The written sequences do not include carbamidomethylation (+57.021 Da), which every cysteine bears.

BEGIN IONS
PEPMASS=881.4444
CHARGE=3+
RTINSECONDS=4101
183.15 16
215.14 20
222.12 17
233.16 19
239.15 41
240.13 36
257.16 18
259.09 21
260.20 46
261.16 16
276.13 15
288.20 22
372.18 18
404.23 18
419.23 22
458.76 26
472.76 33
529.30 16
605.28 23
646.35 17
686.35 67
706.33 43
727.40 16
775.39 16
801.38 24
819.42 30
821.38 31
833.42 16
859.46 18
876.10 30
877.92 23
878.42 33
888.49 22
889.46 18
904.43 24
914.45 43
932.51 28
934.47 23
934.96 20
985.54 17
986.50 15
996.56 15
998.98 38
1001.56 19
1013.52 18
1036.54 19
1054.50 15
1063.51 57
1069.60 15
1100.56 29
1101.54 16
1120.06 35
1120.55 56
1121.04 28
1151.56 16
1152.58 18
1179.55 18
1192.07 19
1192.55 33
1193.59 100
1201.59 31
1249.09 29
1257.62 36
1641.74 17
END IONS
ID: KQFLEELLTTQCDRFSQEEIK
Reliability: confident
Molecular formula: C115H184N30O39S
Error: +2.1 ppm
Matched intensity: 51%
Neutral mass: 2641.311 Da
Order taken from the database: T9-C12, R14-S16, Q17-E19, I20-K21
Fragment annotation:
  215.14 int(LT)
  233.16 int(FL-CO)
  239.15 b(2)-H2O
  240.13 b(2)-NH3
  257.16 b(2)
  259.09 int(EE)
  260.20 y(2)
  261.16 int(FL)
  276.13 int(QF)
  404.23 b(3)
  646.35 b(5)
  775.39 b(6)
  821.38 y(13)²⁺
  877.92 y(14)²⁺
  878.42 y(14)²⁺ 13C
  888.49 b(7)
  934.47 y(15)²⁺
  998.98 b(16)²⁺
  1001.56 b(8)
  1036.54 y(8)
  1054.50 b(17)-NH3²⁺
  1063.51 y(17)²⁺
  1120.06 y(18)²⁺
  1120.55 y(18)²⁺ 13C
  1151.56 y(9)
  1192.07 b(19)²⁺
  1193.59 y(19)²⁺
  1249.09 y(20)-NH3²⁺
  1257.62 y(20)²⁺
  1641.74 y(13)

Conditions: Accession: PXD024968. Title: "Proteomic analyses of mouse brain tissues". The analysed material came from Mus musculus. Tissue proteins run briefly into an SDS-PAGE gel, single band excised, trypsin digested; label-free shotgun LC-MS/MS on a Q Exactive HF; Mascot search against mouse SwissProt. Protease: trypsin. Which instrument and fragmentation? Q Exactive HF and HCD.